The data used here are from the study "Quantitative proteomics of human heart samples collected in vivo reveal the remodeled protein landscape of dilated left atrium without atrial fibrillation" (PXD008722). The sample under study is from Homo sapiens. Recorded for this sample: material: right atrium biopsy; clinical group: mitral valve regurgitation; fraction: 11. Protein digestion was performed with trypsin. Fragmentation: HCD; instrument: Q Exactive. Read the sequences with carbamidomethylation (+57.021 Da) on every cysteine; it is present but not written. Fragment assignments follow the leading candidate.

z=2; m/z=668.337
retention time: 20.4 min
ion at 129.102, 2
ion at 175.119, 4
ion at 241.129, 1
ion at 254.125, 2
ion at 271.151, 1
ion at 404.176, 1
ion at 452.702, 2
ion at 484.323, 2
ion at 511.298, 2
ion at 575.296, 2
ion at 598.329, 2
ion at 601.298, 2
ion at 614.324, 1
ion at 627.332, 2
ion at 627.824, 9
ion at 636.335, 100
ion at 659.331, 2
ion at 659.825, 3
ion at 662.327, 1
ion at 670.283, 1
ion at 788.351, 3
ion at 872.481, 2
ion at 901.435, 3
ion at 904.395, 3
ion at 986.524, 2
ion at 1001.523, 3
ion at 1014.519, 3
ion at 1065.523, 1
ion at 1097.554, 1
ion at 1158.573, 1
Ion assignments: {"175.119": "y1 +R", "1065.523": "y9", "271.151": "b2 +NR", "788.351": "b7", "901.435": "b8 +L", "1014.519": "b9 +L", "484.323": "y4-CH4SO", "872.481": "y8-CH4SO", "1001.523": "y9-CH4SO", "254.125": "b2-NH3", "1097.554": "b10-CH4SO", "986.524": "a9", "636.335": "prec-CH4SO++", "659.331": "prec-H2O++", "659.825": "prec-NH3++"}
Peptide: NRETASELLM[Oxidation]R
Confidence: 0.90
Modified residues: oxidation on M10
Formula: C53H94N18O20S
Monoisotopic mass: 1334.6612 Da
Matched intensity: 80%
Cleavages seen: 5 of 10
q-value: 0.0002
Measured neutral mass: 1334.659 Da
Order not shown by the fragments: N1-R2, E3-E7